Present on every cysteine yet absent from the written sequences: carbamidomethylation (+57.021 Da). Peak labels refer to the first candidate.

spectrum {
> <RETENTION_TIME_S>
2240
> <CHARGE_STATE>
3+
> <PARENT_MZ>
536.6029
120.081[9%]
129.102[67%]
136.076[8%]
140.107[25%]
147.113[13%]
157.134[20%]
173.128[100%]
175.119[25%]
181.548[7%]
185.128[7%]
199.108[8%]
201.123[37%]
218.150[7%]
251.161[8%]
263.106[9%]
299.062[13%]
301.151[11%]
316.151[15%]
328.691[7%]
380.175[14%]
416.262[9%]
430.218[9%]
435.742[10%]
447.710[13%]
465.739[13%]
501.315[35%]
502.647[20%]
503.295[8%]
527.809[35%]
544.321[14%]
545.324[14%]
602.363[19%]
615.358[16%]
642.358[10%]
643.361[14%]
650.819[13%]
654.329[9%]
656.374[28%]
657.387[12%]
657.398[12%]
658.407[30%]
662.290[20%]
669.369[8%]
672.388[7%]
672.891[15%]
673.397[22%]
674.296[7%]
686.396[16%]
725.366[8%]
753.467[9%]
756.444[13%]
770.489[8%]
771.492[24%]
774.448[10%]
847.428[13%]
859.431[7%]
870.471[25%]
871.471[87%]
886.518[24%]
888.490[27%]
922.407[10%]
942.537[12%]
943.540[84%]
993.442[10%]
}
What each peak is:
175.119: y1
501.315: y4
251.161: y4++
615.358: y5
686.396: y6
662.290: b6
380.175: b7++
922.407: b8
993.442: b9
669.369: y6-NH3
120.081: immonium F
136.076: immonium Y
Sequence: GGN(+0.98)RFEPYANPTKR, 80%; none of these, 20%
Neutral mass: 1606.787 Da

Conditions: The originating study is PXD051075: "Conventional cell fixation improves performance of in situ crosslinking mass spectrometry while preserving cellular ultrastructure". Organisms in this study: Escherichia coli and Homo sapiens. Conditions of this sample: strain: A549; material: cells; treatment: 4% formaldehyde fixation; dose: 1 mM labeling reagent; time: 30 min labeling; medium: Ham's F-12K with 10% FBS. Protease: trypsin. The peptide ions were fragmented by HCD; the mass spectrometer was Orbitrap Eclipse.